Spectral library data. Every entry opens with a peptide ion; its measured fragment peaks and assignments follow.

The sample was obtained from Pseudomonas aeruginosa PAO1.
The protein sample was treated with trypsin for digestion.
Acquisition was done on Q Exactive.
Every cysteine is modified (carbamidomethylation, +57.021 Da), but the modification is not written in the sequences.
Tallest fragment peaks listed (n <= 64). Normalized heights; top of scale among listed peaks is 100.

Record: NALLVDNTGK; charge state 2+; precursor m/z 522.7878
[84.081,4%] immonium K-NH3; [85.011,1%]; [86.097,100%] immonium L/I; [87.056,10%] a(1); [88.040,24%] immonium D; [92.017,5%]; [99.056,2%]; [113.071,8%]; [115.051,4%]; [129.102,10%] y(1)-H2O
[141.066,21%]; [147.113,5%] y(1); [157.134,11%] int(AL-CO); [158.092,87%] a(2); [160.043,4%]; [169.061,2%] b(2)-NH3; [175.119,4%]; [176.020,2%]; [178.053,12%]; [185.128,7%] int(AL)
[185.164,8%] int(LV-CO); [186.087,81%] b(2); [199.181,13%] int(LL-CO); [204.135,9%] y(2); [210.025,11%]; [212.041,3%]; [213.160,6%] int(LV); [227.176,8%] int(LL); [230.078,2%] int(DN); [237.122,2%]
[240.134,11%]; [254.149,2%]; [262.057,2%]; [271.176,12%] a(3); [272.172,2%]; [281.161,11%] b(3)-H2O; [282.145,13%] b(3)-NH3; [287.170,2%] y(3)-H2O; [299.171,90%] b(3); [305.181,14%] y(3)
[329.145,2%] int(VDN); [402.198,4%] y(4)-NH3; [412.256,7%] b(4); [419.224,21%] y(4); [430.192,2%] int(VDNT); [431.236,2%]; [469.059,7%]; [470.758,9%]; [513.789,2%]; [514.285,2%]
[516.242,4%] y(5)-H2O; [517.226,5%] y(5)-NH3; [534.251,40%] y(5); [543.279,4%]; [601.345,6%]; [615.308,2%] y(6)-H2O; [616.299,4%] y(6)-NH3; [633.320,79%] y(6); [728.398,5%] y(7)-H2O; [729.378,4%] y(7)-NH3
[745.385,2%]; [746.405,92%] y(7); [859.490,43%] y(8); [940.514,9%]
Est. probability: 99%

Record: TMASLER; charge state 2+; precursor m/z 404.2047
[60.045,4%] immonium S; [60.056,7%]; [68.435,7%]; [70.066,24%]; [72.081,39%]; [74.061,21%] a(1); [84.045,13%] immonium E-H2O; [84.081,25%]; [86.097,62%] immonium L/I; [87.056,6%]
[88.040,8%]; [89.071,12%]; [101.071,12%]; [102.055,13%] immonium E; [104.053,24%] immonium M; [110.072,10%]; [112.087,12%] immonium R-NH3; [113.071,8%]; [115.087,4%]; [116.017,4%]
[120.081,9%]; [129.102,38%]; [130.086,23%]; [133.043,14%]; [136.076,9%]; [147.113,32%]; [157.097,100%]; [157.108,4%] y(1)-H2O; [175.089,3%]; [175.119,56%] y(1)
[183.076,3%]; [183.112,31%]; [200.103,4%]; [201.123,8%]; [205.100,90%] a(2); [211.107,6%]; [213.145,4%]; [214.149,4%]; [218.150,8%]; [223.063,7%]
[233.095,30%] b(2); [248.160,3%]; [260.196,4%]; [269.124,6%]; [316.662,3%]; [358.218,3%]; [371.203,3%]; [373.676,3%]; [387.216,16%]; [395.205,13%]
[395.712,3%]; [417.247,4%] y(3); [426.719,6%]; [456.239,4%]; [482.234,11%]; [491.239,7%]; [496.253,4%]; [504.279,21%] y(4); [547.248,15%]; [557.304,3%] y(5)-H2O
[575.314,80%] y(5); [597.260,3%]; [632.334,8%]; [670.364,3%]
Est. probability: 95%

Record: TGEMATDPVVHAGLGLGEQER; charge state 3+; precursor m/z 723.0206
[159.076,58%] b(2); [169.133,4%] int(PV-CO); [173.091,4%] int(AT); [175.119,19%] y(1); [178.053,12%]; [187.071,15%] int(GE); [197.128,12%] int(PV); [208.010,6%]; [210.025,60%]; [226.082,6%]
[226.118,5%]; [244.093,13%]; [260.124,4%] a(3); [261.090,7%] int(EM); [270.109,14%] b(3)-H2O; [288.119,93%] b(3); [296.197,4%] int(PVV); [318.112,5%] int(GEM); [384.151,12%]; [402.161,6%]
[413.202,7%] int(TDPV); [419.160,21%] b(4); [432.222,6%] y(3); [444.294,7%]; [490.197,4%] b(5); [497.234,5%]; [504.297,4%]; [583.799,34%] y(11)++; [598.825,12%]; [618.283,13%] y(5)
[633.337,16%] y(12)++; [646.352,12%]; [652.016,14%]; [658.657,4%]; [674.395,4%]; [720.365,7%]; [731.394,100%] y(14)++; [745.416,6%]; [787.401,7%]; [788.391,33%] y(7)
[788.906,6%] y(15)++; [789.404,18%]; [830.433,5%] y(16)-H2O++; [832.453,53%]; [839.429,27%] y(16)++; [851.419,5%]; [852.568,34%]; [874.949,49%] y(17)++; [888.449,6%]; [901.477,6%] y(8)
[931.517,45%]; [940.468,31%] y(18)++; [958.496,63%] y(9); [973.442,5%]; [977.520,5%]; [1004.993,4%] y(19)++; [1029.529,54%] y(10); [1033.492,4%] y(20)++; [1044.608,17%]; [1051.571,4%]
[1166.593,72%] y(11); [1202.673,18%]; [1265.661,20%] y(12); [1461.795,4%] y(14)
Est. probability: 99%